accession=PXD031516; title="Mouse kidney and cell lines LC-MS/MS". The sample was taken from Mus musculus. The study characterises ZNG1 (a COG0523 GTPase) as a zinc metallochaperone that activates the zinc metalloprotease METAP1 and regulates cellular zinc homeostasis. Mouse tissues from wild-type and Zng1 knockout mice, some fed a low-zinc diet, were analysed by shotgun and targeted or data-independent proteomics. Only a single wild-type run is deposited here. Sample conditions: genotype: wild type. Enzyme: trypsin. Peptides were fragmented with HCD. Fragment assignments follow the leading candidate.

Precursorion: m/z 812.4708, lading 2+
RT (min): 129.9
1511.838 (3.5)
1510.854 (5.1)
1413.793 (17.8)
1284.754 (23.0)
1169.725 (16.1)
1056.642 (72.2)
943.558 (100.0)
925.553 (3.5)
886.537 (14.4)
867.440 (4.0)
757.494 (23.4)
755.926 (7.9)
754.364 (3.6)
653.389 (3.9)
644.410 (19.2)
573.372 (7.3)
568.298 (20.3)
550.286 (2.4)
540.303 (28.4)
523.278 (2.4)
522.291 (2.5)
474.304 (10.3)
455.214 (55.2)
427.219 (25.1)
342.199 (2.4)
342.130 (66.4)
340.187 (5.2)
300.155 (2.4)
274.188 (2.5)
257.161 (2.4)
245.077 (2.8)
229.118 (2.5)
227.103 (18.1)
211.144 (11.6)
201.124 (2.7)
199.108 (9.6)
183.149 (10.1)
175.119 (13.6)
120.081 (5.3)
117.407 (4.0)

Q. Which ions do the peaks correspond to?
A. 175.119 [y_1]; 274.188 [y_2]; 474.304 [y_4]; 573.372 [y_5]; 644.410 [y_6]; 757.494 [y_7]; 886.537 [y_8]; 943.558 [y_9]; 1056.642 [y_10]; 1169.725 [y_11]; 1284.754 [y_12]; 1413.793 [y_13]; 1510.854 [y_14]; 755.926 [y_14++]; 211.144 [b_2]; 340.187 [b_3]; 455.214 [b_4]; 568.298 [b_5]; 867.440 [b_8]; 257.161 [y_2-NH3]; 925.553 [y_9-H2O]; 550.286 [b_5-H2O]; 183.149 [a_2]; 427.219 [a_4]; 540.303 [a_5]; 199.108 [PE-CO internal]; 201.124 [SI internal]; 227.103 [PE internal]; 229.118 [DI internal]; 245.077 [ED internal]; 300.155 [LGE internal]; 342.130 [PED internal]

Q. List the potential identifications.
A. IPEDILGEIAVSIVR (0.99)